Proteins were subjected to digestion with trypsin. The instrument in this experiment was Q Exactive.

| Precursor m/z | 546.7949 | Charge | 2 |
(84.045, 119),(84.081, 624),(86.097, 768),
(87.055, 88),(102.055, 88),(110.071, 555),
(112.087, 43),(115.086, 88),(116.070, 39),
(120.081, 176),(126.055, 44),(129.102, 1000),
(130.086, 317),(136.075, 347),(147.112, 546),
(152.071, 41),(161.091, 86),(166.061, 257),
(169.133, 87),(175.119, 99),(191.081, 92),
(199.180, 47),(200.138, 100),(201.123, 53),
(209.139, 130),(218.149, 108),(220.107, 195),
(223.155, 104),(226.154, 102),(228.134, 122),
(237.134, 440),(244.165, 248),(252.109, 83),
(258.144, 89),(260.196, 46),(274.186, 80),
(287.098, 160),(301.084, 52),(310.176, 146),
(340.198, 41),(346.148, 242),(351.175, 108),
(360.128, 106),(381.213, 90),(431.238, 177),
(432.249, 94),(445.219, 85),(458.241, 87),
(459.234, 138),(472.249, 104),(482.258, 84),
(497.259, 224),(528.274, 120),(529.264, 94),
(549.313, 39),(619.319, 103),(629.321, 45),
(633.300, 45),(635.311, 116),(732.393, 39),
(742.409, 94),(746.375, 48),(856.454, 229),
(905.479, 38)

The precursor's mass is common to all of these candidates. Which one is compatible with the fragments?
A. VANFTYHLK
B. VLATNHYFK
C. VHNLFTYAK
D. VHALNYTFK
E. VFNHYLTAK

C = VHNLFTYAK. Matched ions (b and y): 3 for A, 2 for B, 10 for C, 4 for D and 4 for E.

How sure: near certain
Marked peaks:
m/z 129.102: y1-H2O
m/z 86.097: L/I immonium
m/z 84.081: K-NH3 immonium
m/z 110.071: H immonium
m/z 147.112: y1
m/z 237.134: b2
m/z 136.075: Y immonium
m/z 130.086: y1-NH3
m/z 856.454: y7
m/z 497.259: y8^2
m/z 120.081: F immonium
m/z 209.139: a2
m/z 228.134: NL internal
m/z 218.149: y2
m/z 351.175: b3
m/z 200.138: y2-H2O
m/z 742.409: y6
m/z 381.213: y3
m/z 87.055: N immonium
m/z 482.258: y4
m/z 252.109: HN internal
m/z 201.123: y2-NH3
m/z 629.321: y5